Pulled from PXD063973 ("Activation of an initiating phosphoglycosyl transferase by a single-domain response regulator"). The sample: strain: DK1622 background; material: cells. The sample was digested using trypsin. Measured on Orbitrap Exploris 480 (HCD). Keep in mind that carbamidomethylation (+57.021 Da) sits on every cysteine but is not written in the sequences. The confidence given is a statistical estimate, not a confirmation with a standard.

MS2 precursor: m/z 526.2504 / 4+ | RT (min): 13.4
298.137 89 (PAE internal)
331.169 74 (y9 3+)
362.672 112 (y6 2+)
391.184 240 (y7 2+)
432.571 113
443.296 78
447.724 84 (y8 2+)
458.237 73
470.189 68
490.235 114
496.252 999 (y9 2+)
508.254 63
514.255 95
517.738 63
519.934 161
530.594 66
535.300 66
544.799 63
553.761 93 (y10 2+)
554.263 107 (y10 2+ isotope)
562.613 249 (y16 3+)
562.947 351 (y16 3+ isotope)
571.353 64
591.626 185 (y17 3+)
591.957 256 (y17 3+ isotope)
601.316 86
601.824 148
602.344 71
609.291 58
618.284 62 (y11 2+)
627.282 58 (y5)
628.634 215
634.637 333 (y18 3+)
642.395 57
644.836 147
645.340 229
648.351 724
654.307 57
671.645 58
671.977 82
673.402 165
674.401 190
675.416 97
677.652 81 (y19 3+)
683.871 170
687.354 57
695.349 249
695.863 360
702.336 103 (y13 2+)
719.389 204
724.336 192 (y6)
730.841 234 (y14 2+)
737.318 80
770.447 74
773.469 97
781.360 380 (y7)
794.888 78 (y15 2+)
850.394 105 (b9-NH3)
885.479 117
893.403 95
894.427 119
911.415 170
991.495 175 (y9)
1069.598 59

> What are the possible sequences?
AEESPKGPAEDPLGPHEGER
P(correct): 0.99

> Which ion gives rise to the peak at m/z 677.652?
Peak m/z 677.652 -> y19 3+: the last 19 residues (EESPKGPAEDPLGPHEGER), charge 3+.